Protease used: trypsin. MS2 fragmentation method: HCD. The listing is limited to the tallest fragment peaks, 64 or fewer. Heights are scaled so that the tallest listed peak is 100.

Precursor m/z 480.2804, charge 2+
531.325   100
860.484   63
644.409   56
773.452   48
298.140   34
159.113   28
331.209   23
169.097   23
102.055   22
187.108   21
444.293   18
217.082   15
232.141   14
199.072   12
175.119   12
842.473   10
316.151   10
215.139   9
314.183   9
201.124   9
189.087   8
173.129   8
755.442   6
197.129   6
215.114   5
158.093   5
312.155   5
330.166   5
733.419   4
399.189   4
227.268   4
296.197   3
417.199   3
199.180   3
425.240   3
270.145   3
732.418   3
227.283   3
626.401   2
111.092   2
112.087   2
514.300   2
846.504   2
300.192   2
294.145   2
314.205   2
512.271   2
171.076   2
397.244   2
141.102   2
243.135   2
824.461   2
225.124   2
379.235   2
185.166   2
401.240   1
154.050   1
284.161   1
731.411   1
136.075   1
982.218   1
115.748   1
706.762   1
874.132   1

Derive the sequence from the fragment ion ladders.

The precursor at m/z 480.2804, charge 2+, has a neutral mass of 958.546 Da.

Starting from water plus a proton (19.018), the y series reads from the C-terminus:
y1 175.119: +156.101 = R
y2 232.141: +57.022 = G
y3 331.209: +99.068 = V
y4 444.293: +113.084 = L/I
y5 531.325: +87.032 = S
y6 644.409: +113.084 = L/I
y7 773.452: +129.043 = E
y8 860.484: +87.032 = S
From: last y ion; to: whole peptide (MH+); difference: 99.07 = V

b series (read from the N-terminus; start 1.007, a proton):
b2 187.108: +186.101 = a mass that would fit S + V
b3 316.151: +129.043 = E

Assigned peptide VSEISIVGR, theoretical mass 958.545 Da. The mass differences alone cannot distinguish L from I.

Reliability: very high, 99%
Marked peaks:
m/z 531.325: y5+
m/z 860.484: y8+
m/z 644.409: y6+
m/z 773.452: y7+
m/z 298.140: b3-H2O+
m/z 159.113: a2+
m/z 331.209: y3+
m/z 169.097: b2-H2O+
m/z 102.055: imm. E
m/z 187.108: b2+
m/z 444.293: y4+
m/z 217.082: int SE
m/z 232.141: y2+
m/z 199.072: int SE-H2O
m/z 175.119: y1+
m/z 842.473: y8-H2O+
m/z 316.151: b3+
m/z 215.139: int EI-CO
m/z 314.183: y3-NH3+
m/z 201.124: int IS
m/z 189.087: int SE-CO
m/z 173.129: int IS-CO
m/z 755.442: y7-H2O+
m/z 215.114: y2-NH3+
m/z 158.093: y1-NH3+
m/z 312.155: int SEI-H2O
m/z 330.166: int SEI
m/z 296.197: int ISI-H2O
m/z 417.199: int SEIS
m/z 626.401: y6-H2O+
m/z 112.087: imm. R-NH3
m/z 514.300: y5-NH3+
m/z 300.192: int SIV
m/z 314.205: int ISI
m/z 243.135: int EI
m/z 225.124: int EI-H2O